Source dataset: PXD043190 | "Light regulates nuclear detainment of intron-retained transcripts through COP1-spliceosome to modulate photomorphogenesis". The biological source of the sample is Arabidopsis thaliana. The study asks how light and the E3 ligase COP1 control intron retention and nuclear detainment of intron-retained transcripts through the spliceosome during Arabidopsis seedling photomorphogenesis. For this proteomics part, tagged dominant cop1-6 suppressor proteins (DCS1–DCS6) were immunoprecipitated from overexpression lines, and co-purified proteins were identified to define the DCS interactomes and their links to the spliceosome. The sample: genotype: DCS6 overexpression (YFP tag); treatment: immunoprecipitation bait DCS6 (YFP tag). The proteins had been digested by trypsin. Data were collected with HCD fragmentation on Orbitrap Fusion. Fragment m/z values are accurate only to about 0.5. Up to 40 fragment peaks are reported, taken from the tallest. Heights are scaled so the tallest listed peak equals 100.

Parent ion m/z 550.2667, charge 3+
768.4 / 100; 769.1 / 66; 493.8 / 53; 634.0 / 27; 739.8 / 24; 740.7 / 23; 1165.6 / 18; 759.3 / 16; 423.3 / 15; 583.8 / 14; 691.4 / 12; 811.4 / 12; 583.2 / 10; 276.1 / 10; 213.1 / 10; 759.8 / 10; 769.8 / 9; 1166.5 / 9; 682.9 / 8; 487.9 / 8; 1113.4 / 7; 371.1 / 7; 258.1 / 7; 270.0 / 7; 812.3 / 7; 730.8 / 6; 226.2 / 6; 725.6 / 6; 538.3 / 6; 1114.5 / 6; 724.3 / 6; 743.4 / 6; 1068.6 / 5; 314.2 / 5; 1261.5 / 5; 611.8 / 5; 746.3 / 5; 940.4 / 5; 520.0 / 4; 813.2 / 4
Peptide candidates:
1) IGPDTPKESWDFEK | confident
Mods: none
Bond coverage: 11 of 13
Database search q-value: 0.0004
Precursor neutral mass: 1647.778 Da
Specificity: one end was not made by the enzyme
Residues the ladder does not order: P3-D4, E13-K14
Fragment assignments: 258.1 (y(2)-H2O); 276.1 (y(2)); 423.3 (y(3)); 493.8 (y(12)^3); 538.3 (y(4)); 583.2 (y(9)^2); 634.0 (y(10)^2); 691.4 (y(11)^2 or b(7)-H2O); 724.3 (y(5)); 730.8 (y(12)-H2O^2); 739.8 (y(12)^2); 759.8 (y(13)-H2O^2 or y(13)-NH3^2); 768.4 (y(13)^2); 811.4 (y(6)); 812.3 (y(6) isotope); 940.4 (y(7)); 1068.6 (y(8)); 1165.6 (y(9)); 1166.5 (y(9) isotope)